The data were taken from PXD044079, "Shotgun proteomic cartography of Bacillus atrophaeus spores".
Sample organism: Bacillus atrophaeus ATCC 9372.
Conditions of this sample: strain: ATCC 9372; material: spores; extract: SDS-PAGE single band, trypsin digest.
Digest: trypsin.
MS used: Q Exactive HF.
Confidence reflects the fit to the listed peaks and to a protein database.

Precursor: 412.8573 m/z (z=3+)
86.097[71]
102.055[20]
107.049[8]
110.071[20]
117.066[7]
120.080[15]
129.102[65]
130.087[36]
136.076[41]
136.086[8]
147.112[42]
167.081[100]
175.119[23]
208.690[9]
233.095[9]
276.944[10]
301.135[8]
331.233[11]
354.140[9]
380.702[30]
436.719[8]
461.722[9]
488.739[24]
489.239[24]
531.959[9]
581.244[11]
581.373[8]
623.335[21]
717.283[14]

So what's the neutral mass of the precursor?
Computed: 1235.550 Da. Method: (m/z − 1.00728) × 3.

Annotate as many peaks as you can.
86.097 is immonium L/I, 129.102 is y1-H2O, 147.112 is y1, 136.076 is immonium Y, 130.087 is y1-NH3, 380.702 is y6++, 489.239 is y8++ isotope, 488.739 is y8++, 623.335 is y5, 102.055 is a1, 110.071 is immonium H, 331.233 is y3, 233.095 is a2, 354.140 is internal-SEH

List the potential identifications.
EMSEHYEALK (prob. 0.99)